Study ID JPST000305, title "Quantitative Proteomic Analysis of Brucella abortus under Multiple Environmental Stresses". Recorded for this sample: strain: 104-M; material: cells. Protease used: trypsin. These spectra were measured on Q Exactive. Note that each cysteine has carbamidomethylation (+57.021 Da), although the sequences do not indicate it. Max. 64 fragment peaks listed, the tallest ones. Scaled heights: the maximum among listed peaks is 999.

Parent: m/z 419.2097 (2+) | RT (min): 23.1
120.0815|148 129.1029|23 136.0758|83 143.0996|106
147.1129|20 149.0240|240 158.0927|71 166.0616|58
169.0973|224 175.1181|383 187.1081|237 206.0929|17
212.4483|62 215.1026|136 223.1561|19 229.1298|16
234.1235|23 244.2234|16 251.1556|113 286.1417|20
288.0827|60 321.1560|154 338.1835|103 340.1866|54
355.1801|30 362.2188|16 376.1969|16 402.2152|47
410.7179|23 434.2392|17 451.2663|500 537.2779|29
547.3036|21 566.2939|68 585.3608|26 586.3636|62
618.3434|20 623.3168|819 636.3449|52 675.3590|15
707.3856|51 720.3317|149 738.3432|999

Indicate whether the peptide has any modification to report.
No modifications to list.

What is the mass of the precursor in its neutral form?
Applying (m/z − 1.00728) × 2 yields 836.405 Da.

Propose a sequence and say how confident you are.
VDGDIYR
Chance of being right: 99%
Not ruled out: nothing close

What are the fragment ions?
175.1181 -> y1 | 338.1835 -> y2 | 451.2663 -> y3 | 566.2939 -> y4 | 623.3168 -> y5 | 738.3432 -> y6 | 215.1026 -> b2 | 158.0927 -> y1-17 | 321.1560 -> y2-17 | 434.2392 -> y3-17 | 720.3317 -> y6-18 | 187.1081 -> a2 | 286.1417 -> internal GDI | 288.0827 -> internal DGD | 136.0758 -> Y immonium

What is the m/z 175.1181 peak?
The identity of the m/z 175.1181 peak is y1: the last residue (R), charge 1+.

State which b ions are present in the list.
b2.